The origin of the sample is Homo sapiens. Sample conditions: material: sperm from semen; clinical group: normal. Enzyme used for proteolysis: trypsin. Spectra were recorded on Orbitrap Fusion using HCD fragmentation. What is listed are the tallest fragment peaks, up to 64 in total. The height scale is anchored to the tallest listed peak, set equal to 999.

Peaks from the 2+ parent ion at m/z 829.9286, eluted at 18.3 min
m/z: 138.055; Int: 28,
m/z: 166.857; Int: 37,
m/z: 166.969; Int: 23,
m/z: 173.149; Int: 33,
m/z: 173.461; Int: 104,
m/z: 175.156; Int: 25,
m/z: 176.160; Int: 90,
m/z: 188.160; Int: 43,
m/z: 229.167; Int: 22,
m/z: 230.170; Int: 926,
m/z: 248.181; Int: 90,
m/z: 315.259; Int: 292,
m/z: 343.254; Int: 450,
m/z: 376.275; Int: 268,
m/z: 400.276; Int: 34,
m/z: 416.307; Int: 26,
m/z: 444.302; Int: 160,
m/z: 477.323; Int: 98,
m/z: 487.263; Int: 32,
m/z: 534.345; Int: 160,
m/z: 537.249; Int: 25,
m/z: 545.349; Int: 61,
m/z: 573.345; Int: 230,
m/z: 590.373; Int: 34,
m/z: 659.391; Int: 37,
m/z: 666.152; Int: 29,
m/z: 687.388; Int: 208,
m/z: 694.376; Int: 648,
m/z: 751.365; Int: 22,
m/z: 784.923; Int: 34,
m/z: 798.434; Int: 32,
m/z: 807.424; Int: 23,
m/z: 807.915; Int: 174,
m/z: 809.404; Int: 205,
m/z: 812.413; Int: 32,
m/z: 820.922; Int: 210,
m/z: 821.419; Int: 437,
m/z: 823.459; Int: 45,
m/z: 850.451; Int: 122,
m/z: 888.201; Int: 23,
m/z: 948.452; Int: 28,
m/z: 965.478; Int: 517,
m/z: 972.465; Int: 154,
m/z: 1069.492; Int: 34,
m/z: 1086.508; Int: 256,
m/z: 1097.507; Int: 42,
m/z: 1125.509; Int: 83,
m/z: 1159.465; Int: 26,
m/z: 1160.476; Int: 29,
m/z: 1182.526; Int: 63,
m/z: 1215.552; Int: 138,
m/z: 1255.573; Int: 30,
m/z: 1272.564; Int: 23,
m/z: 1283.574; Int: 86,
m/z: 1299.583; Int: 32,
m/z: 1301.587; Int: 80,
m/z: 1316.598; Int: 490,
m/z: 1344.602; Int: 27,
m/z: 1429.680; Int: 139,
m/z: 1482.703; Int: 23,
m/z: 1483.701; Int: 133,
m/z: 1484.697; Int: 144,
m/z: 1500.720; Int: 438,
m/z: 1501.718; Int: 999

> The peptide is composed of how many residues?
The peptide has 10 residues.

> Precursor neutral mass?
Applying (m/z − 1.00728) × 2 yields 1657.843 Da.

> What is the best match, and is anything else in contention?
(+229.16)-ITENYDC(+57.02)GTK(+229.16) - 0.99

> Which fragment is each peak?
y1 376.275, y2 477.323, y3 534.345, y4 694.376, y5 809.404, y6 972.465, y7 1086.508, y8 1215.552, y9 1316.598, b1 343.254, b2 444.302, b3 573.345, b4 687.388, b5 850.451, b6 965.478, b7 1125.509, b8 1182.526, b9 1283.574, y7-NH3 1069.492, y9-NH3 1299.583, b6-NH3 948.452, a1 315.259, a2 416.307, a3 545.349, a4 659.391, a7 1097.507, precursor-H2O²⁺ 820.922, precursor-NH3²⁺ 821.419, intact tag 230.170

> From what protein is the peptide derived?
ATP-binding cassette sub-family F member 3 (ABCF3, Q9NUQ8), residues 96 to 105.

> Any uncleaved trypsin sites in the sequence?
None were missed.

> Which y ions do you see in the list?
y1, y2, y3, y4, y5, y6, y7, y8 and y9.